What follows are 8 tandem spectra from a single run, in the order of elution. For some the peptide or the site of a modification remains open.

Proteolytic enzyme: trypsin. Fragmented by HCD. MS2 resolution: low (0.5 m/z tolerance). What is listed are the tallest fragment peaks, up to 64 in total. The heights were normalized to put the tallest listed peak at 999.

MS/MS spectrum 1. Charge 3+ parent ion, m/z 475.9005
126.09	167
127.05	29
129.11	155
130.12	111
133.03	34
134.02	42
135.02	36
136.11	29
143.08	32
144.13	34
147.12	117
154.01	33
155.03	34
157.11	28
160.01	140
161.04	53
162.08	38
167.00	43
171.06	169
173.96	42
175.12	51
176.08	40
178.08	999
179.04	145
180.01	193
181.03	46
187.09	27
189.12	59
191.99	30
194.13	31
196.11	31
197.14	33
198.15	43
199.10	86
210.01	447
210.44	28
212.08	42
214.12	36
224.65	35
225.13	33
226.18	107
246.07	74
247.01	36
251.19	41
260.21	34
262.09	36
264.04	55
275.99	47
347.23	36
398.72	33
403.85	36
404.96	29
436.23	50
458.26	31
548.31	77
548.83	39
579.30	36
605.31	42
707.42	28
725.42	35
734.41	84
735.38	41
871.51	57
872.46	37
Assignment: ESPQLHEEESLK (prob. 0.85)
Matched intensity: 15%; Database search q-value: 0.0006
Matched peaks: 129.11: y1-H2O, 147.12: y1, 189.12: a2, 199.10: b2-H2O, 260.21: y2, 347.23: y3, 458.26: y4-H2O, 734.41: y6, 735.38: y6 13C, 871.51: y7, 872.46: y7 13C

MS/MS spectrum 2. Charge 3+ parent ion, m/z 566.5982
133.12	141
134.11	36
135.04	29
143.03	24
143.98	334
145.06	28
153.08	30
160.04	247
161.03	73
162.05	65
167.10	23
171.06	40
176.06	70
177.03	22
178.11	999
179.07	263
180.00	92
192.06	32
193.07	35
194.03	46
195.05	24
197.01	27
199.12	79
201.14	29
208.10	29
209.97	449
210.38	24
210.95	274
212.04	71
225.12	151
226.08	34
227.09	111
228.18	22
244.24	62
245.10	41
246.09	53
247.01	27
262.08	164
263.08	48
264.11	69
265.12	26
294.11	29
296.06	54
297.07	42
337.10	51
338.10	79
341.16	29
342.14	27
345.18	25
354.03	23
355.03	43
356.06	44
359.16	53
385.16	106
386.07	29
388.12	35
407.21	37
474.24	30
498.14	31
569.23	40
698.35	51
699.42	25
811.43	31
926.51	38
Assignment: SHC[Carbamidomethyl]IAEIDKDAVPEN (prob. 0.90)
Matched intensity: 16%; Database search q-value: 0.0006
Matched peaks: 133.12: y1, 225.12: b2, 262.08: y2, 341.16: y3-H2O, 359.16: y3, 385.16: b3, 386.07: b3 13C, 498.14: b4, 569.23: b5, 698.35: b6, 699.42: b6 13C, 811.43: b7, 926.51: b8

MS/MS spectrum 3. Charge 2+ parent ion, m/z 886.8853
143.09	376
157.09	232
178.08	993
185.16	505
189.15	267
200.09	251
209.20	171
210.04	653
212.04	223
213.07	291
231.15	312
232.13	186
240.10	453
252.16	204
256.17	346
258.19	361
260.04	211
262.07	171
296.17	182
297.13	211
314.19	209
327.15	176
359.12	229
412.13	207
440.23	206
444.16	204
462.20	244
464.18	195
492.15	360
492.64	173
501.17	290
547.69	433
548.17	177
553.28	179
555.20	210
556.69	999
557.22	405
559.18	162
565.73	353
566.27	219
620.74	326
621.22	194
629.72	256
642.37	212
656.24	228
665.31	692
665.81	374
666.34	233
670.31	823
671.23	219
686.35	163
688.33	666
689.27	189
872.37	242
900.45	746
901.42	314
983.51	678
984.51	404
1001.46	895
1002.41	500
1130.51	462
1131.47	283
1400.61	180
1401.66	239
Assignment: EPAC[Carbamidomethyl]DDPDTEQAALAAV (prob. 0.99)
Matched intensity: 36%; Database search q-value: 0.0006
Matched peaks: 189.15: y2, 209.20: b2-H2O, 260.04: y3, 440.23: b4-H2O, 444.16: y5, 555.20: b5-H2O, 670.31: b6-H2O, 671.23: b6-H2O 13C, 688.33: b6, 689.27: b6 13C, 872.37: a8, 900.45: b8, 901.42: b8 13C, 983.51: b9-H2O, 984.51: b9-H2O 13C, 1001.46: b9, 1002.41: b9 13C, 1130.51: b10, 1131.47: b10 13C, 1400.61: b13

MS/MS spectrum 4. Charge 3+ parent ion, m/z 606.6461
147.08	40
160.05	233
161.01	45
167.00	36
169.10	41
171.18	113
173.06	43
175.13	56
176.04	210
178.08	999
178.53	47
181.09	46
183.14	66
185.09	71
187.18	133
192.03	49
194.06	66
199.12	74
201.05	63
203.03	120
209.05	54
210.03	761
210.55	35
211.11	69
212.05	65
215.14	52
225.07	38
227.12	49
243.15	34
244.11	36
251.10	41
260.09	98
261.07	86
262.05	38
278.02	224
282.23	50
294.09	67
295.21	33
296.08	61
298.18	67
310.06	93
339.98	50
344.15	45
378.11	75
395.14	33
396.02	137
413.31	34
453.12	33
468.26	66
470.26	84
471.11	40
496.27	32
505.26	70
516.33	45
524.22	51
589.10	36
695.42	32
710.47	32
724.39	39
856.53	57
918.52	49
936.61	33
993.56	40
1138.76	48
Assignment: LPTTLELGHC[Carbamidomethyl]IIHAEN (prob. 0.90)
Matched intensity: 5%; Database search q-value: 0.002
Matched peaks: 183.14: a2, 244.11: y2-H2O, 470.26: y4, 856.53: y7, 993.56: y8

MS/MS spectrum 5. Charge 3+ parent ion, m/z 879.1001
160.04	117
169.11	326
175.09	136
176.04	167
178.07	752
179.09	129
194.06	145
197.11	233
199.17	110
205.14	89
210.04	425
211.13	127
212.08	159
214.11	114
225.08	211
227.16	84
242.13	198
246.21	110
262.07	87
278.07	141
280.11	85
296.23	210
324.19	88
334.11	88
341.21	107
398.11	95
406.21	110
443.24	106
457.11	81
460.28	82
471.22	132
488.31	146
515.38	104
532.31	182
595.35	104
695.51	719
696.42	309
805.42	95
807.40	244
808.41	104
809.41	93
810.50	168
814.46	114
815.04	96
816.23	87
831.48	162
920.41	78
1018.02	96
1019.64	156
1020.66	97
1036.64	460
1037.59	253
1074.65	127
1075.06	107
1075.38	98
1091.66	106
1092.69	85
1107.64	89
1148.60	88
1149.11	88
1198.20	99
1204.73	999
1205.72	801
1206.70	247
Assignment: [Carbamidomethyl]-SPVFLYEDHTGKPAPEDYPLFR (prob. 0.50)
Matched peaks: 175.09: y1, 214.11: a2, 242.13: b2, 341.21: b3, 488.31: b4, 515.38: y4-NH3, 532.31: y4, 695.51: y5 or y12^2, 810.50: y6, 814.46: y14^2, 831.48: y21^3, 1018.02: y17^2, 1019.64: y8-NH3, 1020.66: y8-NH3 13C, 1036.64: y8, 1037.59: y8 13C, 1074.65: y18^2, 1107.64: y9, 1204.73: y10, 1205.72: y10 13C

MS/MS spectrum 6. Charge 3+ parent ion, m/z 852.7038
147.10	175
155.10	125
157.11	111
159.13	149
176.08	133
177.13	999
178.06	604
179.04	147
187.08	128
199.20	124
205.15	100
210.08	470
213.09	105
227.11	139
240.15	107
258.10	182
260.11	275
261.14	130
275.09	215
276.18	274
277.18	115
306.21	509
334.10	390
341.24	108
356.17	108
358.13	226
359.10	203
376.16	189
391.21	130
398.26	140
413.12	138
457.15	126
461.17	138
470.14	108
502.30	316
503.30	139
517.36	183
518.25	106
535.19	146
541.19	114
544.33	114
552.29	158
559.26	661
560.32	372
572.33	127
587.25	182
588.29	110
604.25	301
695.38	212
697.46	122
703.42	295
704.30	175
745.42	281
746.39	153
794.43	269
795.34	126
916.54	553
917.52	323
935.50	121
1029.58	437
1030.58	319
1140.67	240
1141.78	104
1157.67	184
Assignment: [Carbamidomethyl]-FEGSGC[Carbamidomethyl]VVC[Carbamidomethyl]NTMQLGNWGPEEK (prob. 0.75)
Matched peaks: 147.10: y1, 159.13: immonium W, 177.13: a1, 205.15: b1, 276.18: y2, 306.21: a2, 334.10: b2, 391.21: b3, 502.30: y4, 503.30: y4 13C, 517.36: b5-H2O, 535.19: b5, 559.26: y5, 695.38: b6 or y12^2, 745.42: y6, 746.39: y6 13C, 794.43: b7, 795.34: b7 13C, 916.54: y8, 917.52: y8 13C, 1029.58: y9, 1030.58: y9 13C, 1157.67: y10

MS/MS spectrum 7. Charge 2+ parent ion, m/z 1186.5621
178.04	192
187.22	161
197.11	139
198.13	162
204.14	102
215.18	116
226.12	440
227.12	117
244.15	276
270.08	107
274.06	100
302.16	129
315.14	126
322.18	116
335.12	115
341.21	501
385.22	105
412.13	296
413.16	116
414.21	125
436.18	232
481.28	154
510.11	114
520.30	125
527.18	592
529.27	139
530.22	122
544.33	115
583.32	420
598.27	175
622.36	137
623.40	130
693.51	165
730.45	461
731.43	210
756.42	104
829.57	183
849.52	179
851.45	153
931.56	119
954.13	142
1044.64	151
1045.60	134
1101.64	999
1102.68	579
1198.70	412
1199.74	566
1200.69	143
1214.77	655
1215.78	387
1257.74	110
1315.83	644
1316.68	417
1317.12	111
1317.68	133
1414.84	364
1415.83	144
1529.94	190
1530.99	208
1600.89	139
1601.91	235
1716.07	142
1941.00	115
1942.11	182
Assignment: ITSEPQDADVTLGNTVFFTC[Carbamidomethyl]R picked at isotope +1 (prob. 0.60); else ITSEPQ[Deamidated]DADVTLGNTVFFTC[Carbamidomethyl]R (prob. 0.30); else ITSEPQDADVTLGN[Deamidated]TVFFTC[Carbamidomethyl]R (prob. 0.05)
Either deamidation, or the instrument picked a heavier isotope.
Matched peaks (top candidate): 187.22: a2, 197.11: b2-H2O, 215.18: b2, 302.16: b3, 335.12: y2, 436.18: y3, 583.32: y4, 730.45: y5, 731.43: y5 13C, 829.57: y6, 849.52: y15-H2O^2, 1044.64: y8, 1101.64: y9, 1102.68: y9 13C, 1214.77: y10, 1215.78: y10 13C, 1315.83: y11, 1316.68: y11 13C, 1414.84: y12, 1415.83: y12 13C, 1529.94: y13, 1530.99: y13 13C, 1600.89: y14, 1716.07: y15, 1941.00: y17

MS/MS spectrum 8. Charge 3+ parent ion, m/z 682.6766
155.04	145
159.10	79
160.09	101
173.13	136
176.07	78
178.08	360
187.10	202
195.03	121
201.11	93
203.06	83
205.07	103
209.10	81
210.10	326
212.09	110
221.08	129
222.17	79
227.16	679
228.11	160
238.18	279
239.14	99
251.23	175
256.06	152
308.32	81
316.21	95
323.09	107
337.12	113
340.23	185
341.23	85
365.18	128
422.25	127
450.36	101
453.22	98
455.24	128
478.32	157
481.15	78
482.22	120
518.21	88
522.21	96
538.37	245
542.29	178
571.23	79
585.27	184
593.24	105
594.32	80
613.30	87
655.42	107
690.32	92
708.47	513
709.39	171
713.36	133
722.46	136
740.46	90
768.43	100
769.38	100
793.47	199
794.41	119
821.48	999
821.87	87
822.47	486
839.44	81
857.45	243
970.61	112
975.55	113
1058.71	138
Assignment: AVGHLDDLPGTLSDLSDLHA (prob. 0.99)
Matched intensity: 44%; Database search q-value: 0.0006
Matched peaks: 209.10: y2-H2O, 210.10: b3-H2O or y2-NH3, 227.16: y2, 340.23: y3, 365.18: b4, 450.36: a5, 455.24: y4, 478.32: b5, 542.29: y5, 613.30: y12^2, 655.42: y6, 690.32: b7-H2O, 708.47: b7, 709.39: b7 13C, 793.47: a8, 821.48: b8, 839.44: y8-H2O, 857.45: y8, 970.61: y9, 975.55: b10